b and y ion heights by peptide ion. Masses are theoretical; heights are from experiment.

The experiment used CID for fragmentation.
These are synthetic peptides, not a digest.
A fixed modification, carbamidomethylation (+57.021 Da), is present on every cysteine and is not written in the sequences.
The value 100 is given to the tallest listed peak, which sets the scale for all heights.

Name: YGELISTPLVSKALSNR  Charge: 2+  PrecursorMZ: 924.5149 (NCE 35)
289.162 1 y2
350.135 7 b3
376.194 4 y3
463.219 13 b4
489.278 4 y4
494.301 1 y9²⁺
542.827 5 y10²⁺
560.315 9 y5
576.303 7 b5
593.351 2 y11²⁺
636.867 5 y12²⁺
644.861 1 b12²⁺
663.335 1 b6
680.380 1 b13²⁺
688.410 5 y6
693.409 9 y13²⁺
749.951 15 y14²⁺
764.383 3 b7
775.442 23 y7
780.438 1 b15²⁺
814.473 3 y15²⁺
837.459 1 b16²⁺
842.983 3 y16²⁺
861.435 1 b8
874.510 8 y8
974.519 1 b9
987.595 3 y9
1073.588 1 b10
1084.647 100 y10
1160.620 1 b11
1185.695 26 y11
1272.727 70 y12
1288.715 1 b12
1359.752 3 b13
1385.811 13 y13
1472.836 4 b14
1498.895 1 y14
1559.868 1 b15
1627.938 1 y15
1673.911 1 b16
1684.959 1 y16

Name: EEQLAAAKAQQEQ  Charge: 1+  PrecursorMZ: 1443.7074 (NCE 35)
404.178 1 y3
500.235 1 b4
571.272 8 b5
603.273 3 y5
642.309 24 b6
713.346 64 b7
731.368 66 y6
802.405 75 y7
841.441 17 b8
873.442 67 y8
912.479 95 b9
944.480 44 y9
1040.537 97 b10
1057.564 26 y10
1168.596 100 b11
1185.622 37 y11
1297.638 75 b12
1314.665 23 y12

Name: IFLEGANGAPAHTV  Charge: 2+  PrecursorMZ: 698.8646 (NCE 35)
219.134 1 y2
261.160 6 b2
356.193 4 y3
374.244 4 b3
383.696 1 y8²⁺
419.214 1 y9²⁺
427.230 1 y4
503.286 7 b4
512.246 1 y11²⁺
524.283 100 y5
560.308 7 b5
568.788 19 y12²⁺
589.801 2 b12²⁺
595.320 7 y6
631.345 10 b6
640.325 6 b13²⁺
642.323 3 y13²⁺
652.341 15 y7
745.388 7 b7
766.384 16 y8
802.409 4 b8
837.421 6 y9
873.446 52 b9
894.443 26 y10
970.499 1 b10
1023.485 14 y11
1041.536 2 b11
1136.569 9 y12
1178.595 2 b12
1279.643 1 b13
1283.638 1 y13